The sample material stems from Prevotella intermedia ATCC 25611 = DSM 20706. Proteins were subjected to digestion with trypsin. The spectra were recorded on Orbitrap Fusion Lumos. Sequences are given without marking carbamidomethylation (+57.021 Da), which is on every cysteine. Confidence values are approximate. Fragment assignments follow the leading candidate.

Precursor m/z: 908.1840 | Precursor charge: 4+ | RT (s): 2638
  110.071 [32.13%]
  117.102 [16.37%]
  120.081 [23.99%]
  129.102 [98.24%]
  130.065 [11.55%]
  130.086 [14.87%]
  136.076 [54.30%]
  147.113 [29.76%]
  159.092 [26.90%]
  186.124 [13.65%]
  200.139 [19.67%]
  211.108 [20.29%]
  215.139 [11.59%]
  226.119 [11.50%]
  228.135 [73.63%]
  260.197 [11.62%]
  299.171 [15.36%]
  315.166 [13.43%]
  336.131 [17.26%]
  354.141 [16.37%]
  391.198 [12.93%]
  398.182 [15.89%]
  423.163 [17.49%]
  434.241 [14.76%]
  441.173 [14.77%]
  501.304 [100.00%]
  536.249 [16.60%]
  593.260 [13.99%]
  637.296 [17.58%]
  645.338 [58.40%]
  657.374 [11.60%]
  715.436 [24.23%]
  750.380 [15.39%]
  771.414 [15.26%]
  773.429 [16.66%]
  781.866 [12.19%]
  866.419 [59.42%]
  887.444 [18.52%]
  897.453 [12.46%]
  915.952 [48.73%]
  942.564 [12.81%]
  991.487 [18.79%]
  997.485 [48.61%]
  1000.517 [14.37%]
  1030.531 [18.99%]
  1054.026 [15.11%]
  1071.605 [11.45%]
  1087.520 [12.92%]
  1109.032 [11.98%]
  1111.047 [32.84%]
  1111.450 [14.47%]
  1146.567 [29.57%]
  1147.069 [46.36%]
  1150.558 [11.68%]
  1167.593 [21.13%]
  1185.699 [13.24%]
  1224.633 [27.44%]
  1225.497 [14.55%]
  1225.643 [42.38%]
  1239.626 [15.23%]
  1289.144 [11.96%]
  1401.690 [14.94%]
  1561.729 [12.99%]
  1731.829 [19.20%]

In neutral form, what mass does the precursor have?
(m/z − 1.00728) × 4 = 3628.707 Da.

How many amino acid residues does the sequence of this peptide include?
It contains 32 residues.

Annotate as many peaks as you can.
* 110.071 = immonium H
* 129.102 = y1-H2O
* 130.086 = y1-NH3
* 136.076 = immonium Y
* 147.113 = y1
* 159.092 = immonium W
* 200.139 = a2
* 211.108 = b2-NH3
* 228.135 = b2
* 299.171 = int. NLA
* 315.166 = b3
* 391.198 = int. NLY
* 398.182 = int. PNW
* 434.241 = y3
* 593.260 = b5
* 645.338 = y5
* 773.429 = y6
* 866.419 = y14++
* 915.952 = y15++
* 997.485 = y16++
* 1030.531 = y8
* 1054.026 = y17++
* 1111.047 = y18++
* 1111.450 = b11
* 1146.567 = y19++
* 1147.069 = y19++ 13C
* 1150.558 = y9-NH3
* 1167.593 = y9
* 1225.497 = b12
* 1401.690 = y11
* 1561.729 = y12
* 1731.829 = y14

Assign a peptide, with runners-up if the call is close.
{"VQSDYSSTDAGNLANLYVGLCYAHQEKPNWTK": "high"}
Looks chimeric with: ESHSITIFIGEDDKM(+15.99)FYGEGKPQLDNPNWLK (4+, m/z 906.94): y2 260.197, b3 354.141, b4 441.173, y5 657.374, y6 771.414, y10 1224.633